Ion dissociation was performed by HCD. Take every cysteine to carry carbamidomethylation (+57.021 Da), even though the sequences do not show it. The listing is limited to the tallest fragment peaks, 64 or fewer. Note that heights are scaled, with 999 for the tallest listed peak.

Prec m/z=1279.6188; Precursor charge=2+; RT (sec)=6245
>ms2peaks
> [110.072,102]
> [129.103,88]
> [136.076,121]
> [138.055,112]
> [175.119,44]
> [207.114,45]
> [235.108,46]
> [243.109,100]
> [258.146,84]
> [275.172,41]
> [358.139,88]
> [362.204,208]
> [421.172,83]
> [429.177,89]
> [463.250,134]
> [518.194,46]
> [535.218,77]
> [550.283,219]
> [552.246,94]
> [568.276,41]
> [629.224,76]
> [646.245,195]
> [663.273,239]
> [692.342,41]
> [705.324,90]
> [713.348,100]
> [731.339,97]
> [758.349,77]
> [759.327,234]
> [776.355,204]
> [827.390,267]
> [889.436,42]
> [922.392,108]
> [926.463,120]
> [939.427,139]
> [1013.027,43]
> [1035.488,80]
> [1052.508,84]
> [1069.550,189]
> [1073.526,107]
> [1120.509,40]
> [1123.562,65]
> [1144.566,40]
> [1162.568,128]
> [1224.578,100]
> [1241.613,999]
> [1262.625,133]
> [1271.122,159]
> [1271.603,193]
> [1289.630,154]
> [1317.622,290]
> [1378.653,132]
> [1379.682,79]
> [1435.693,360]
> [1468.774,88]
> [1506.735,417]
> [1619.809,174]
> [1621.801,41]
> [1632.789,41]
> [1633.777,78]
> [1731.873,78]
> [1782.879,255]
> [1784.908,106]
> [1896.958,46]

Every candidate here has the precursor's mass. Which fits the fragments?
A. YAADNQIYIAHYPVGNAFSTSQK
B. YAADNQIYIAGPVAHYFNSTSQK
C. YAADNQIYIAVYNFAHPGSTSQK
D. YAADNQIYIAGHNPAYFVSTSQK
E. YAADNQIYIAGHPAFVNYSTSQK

Answer: E, YAADNQIYIAGHPAFVNYSTSQK. The number of matched b and y ions is 18 for A, 19 for B, 18 for C, 21 for D and 26 for E.

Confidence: high, 99%
Fragment matches: H immonium (110.072), y1-H2O (129.103), Y immonium (136.076), a2 (207.114), b2 (235.108), int. NQ (243.109), y2-NH3 (258.146), y2 (275.172), y3 (362.204), b4 (421.172), y4 (463.250), b5-NH3 (518.194), b5 (535.218), y5 (550.283), b6-NH3 (646.245), b6 (663.273), int. PAFVNY (692.342), y6 (713.348), b7-H2O (758.349), b7-NH3 (759.327), b7 (776.355), y7 (827.390), b8-NH3 (922.392), y8 (926.463), b8 (939.427), b9-NH3 (1035.488), b9 (1052.508), y19++ (1069.550), y9 (1073.526), y10 (1144.566), y21++ (1162.568), y11-NH3 (1224.578), y11 (1241.613), precursor-NH3++ (1271.122), a12 (1289.630), b12 (1317.622), y13 (1435.693), y14 (1506.735), y15 (1619.809), b15 (1632.789), b16 (1731.873), y16 (1782.879)